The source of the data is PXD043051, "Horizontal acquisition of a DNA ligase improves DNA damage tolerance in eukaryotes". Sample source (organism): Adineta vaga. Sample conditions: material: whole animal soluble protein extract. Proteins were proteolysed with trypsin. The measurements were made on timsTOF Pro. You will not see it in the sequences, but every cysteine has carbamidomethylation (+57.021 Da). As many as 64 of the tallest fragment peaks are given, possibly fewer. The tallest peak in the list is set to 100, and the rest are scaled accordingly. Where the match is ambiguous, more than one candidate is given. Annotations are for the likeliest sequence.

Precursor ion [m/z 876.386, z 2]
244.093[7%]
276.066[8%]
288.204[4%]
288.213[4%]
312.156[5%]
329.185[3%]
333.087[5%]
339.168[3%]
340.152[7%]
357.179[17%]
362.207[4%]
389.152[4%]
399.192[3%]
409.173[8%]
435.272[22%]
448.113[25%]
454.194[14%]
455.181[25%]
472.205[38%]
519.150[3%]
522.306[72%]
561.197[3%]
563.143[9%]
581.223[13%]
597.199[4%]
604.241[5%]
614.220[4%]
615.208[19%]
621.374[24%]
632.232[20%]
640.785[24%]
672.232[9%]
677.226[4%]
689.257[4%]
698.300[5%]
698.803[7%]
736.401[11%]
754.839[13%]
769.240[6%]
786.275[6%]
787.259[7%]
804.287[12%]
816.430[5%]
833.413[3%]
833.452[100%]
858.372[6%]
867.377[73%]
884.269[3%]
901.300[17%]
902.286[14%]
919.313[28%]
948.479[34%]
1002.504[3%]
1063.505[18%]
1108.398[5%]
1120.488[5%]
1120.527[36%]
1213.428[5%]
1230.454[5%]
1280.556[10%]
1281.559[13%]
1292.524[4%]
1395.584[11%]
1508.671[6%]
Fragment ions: y2 +IR = 288.204; y3 +F = 435.272; y4 +S = 522.306; y5 +V = 621.374; y6 +D = 736.401; y7 +P = 833.452; y8 +D = 948.479; y9 +D = 1063.505; y10 +G = 1120.527; y11 +C = 1280.556; y11++ = 640.785; y12 +D = 1395.584; y12++ = 698.300; y13 +L = 1508.671; y13++ = 754.839; b2 +QD = 244.093; b3 +L = 357.179; b4 +D = 472.205; b5 +C = 632.232; b6 +G = 689.257; b7 +D = 804.287; b8 +D = 919.313; b11 +PDV = 1230.454; y7-NH3 = 816.430; b3-H2O = 339.168; b3-NH3 = 340.152; b4-H2O = 454.194; b4-NH3 = 455.181; b5-H2O = 614.220; b5-NH3 = 615.208; b6-NH3 = 672.232; b7-H2O = 786.275; b7-NH3 = 787.259; b8-H2O = 901.300; b8-NH3 = 902.286; b11-NH3 = 1213.428; a3 = 329.185; a5 = 604.241; precursor-H2O++ = 867.377; DC internal = 276.066; PDV internal = 312.156; DCG internal = 333.087; LDC internal = 389.152; DCGD internal = 448.113; y12++ iso1 = 698.803; y11 iso1 = 1281.559
Proposed peptides: {"QDLDCGDDPDVSFIR": "near certain, 99%"}
PTMs: only the fixed ones
Chemical formula: C72H110N20O29S
Monoisotopic mass: 1750.7468 Da
Bonds covered: 12 of 14
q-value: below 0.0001
Neutral mass: 1750.757 Da
Stretches of unproven order: Q1-D2, I14-R15